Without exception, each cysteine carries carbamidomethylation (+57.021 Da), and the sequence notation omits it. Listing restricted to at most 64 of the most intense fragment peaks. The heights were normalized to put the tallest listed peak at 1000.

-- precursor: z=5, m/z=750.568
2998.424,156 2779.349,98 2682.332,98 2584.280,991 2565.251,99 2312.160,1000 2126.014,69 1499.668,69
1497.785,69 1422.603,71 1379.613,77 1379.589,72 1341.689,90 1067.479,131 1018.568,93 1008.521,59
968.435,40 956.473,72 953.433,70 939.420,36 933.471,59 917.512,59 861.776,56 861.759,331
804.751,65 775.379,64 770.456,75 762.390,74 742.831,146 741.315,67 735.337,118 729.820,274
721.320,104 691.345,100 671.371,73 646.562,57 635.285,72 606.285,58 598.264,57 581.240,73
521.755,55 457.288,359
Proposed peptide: LGNEGYTFANVN[Deamidated]GVPEAHDDDKTVSVTFVVDPGKR - 0.80
Matched peaks:
2998.424,156[n/a] 2779.349,98[y26-NH3] 2682.332,98[y25] 2584.280,991[n/a] 2565.251,99[y24-H2O] 2312.160,1000[y21] 2126.014,69[n/a] 1499.668,69[n/a]
1497.785,69[n/a] 1422.603,71[n/a] 1379.613,77[n/a] 1379.589,72[n/a] 1341.689,90[y25++] 1067.479,131[b10] 1018.568,93[y9] 1008.521,59[n/a]
968.435,40[n/a] 956.473,72[y27+++] 953.433,70[b9] 939.420,36[n/a] 933.471,59[n/a] 917.512,59[y8] 861.776,56[n/a] 861.759,331[y24+++]
804.751,65[n/a] 775.379,64[n/a] 770.456,75[y7] 762.390,74[n/a] 742.831,146[n/a] 741.315,67[n/a] 735.337,118[b7] 729.820,274[n/a]
721.320,104[n/a] 691.345,100[n/a] 671.371,73[y6] 646.562,57[n/a] 635.285,72[n/a] 606.285,58[n/a] 598.264,57[n/a] 581.240,73[n/a]
521.755,55[n/a] 457.288,359[y4]

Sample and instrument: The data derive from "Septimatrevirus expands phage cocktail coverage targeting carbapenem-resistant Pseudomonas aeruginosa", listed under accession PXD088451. The protease here was trypsin. Instrument: timsTOF HT.